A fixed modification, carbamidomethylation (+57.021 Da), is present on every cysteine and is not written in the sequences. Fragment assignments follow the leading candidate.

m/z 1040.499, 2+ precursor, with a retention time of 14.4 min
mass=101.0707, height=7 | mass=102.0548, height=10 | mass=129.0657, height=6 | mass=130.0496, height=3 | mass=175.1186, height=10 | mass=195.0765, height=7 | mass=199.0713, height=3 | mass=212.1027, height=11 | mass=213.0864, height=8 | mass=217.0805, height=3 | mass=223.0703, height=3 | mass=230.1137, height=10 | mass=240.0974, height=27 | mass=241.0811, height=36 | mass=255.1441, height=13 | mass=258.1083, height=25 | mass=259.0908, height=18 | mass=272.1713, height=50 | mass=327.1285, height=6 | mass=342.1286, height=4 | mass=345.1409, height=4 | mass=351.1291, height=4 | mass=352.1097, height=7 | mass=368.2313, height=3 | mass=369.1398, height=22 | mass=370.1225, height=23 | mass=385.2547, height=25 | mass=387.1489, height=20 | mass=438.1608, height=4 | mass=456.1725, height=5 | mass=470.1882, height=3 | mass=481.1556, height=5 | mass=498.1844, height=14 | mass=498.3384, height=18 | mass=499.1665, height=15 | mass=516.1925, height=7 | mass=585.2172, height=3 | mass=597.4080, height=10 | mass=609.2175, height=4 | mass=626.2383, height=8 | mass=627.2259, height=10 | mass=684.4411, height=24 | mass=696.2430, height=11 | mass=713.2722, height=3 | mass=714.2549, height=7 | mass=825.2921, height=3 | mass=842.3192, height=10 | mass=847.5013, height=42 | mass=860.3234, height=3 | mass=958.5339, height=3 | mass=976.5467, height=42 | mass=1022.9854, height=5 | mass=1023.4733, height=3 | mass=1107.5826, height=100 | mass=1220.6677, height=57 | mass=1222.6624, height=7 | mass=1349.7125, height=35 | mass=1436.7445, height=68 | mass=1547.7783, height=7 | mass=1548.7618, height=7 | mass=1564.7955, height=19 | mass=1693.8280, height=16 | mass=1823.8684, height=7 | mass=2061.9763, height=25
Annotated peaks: 101.0707 (a1) | 102.0548 (E immonium) | 175.1186 (y1) | 199.0713 (internal-SE-H2O) | 217.0805 (internal-SE) | 230.1137 (a2) | 240.0974 (b2-H2O) | 241.0811 (b2-NH3) | 255.1441 (y2-NH3) | 258.1083 (b2) | 259.0908 (internal-EE) | 272.1713 (y2) | 327.1285 (internal-EQS-H2O) | 345.1409 (internal-EQS) | 368.2313 (y3-NH3) | 369.1398 (b3-H2O) | 370.1225 (b3-NH3) | 385.2547 (y3) | 387.1489 (b3) | 498.1844 (b4-H2O) | 498.3384 (y4) | 499.1665 (b4-NH3) | 516.1925 (b4) | 597.4080 (y5) | 626.2383 (b5-H2O) | 627.2259 (b5-NH3) | 684.4411 (y6) | 713.2722 (b6-H2O) | 714.2549 (b6-NH3) | 842.3192 (b7-H2O) | 847.5013 (y7) | 860.3234 (b7) | 958.5339 (y8-H2O) | 976.5467 (y8) | 1107.5826 (y9) | 1220.6677 (y10) | 1349.7125 (y11) | 1436.7445 (y12) | 1547.7783 (y13-NH3) | 1564.7955 (y13) | 1693.8280 (y14)
Best hit: QEEEQSEIMEYSVLLPR
ID confidence: almost certain
Other possibilities: nothing close
Modified residues: none
Elemental formula: C89H142N22O33S
Cleavages seen: 15 of 16
Measured neutral mass: 2078.983 Da

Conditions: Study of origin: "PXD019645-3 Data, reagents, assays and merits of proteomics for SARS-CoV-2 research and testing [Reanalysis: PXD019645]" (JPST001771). Conditions of this sample: material: cells. Digest: trypsin. Instrument for these spectra: Orbitrap Fusion Lumos.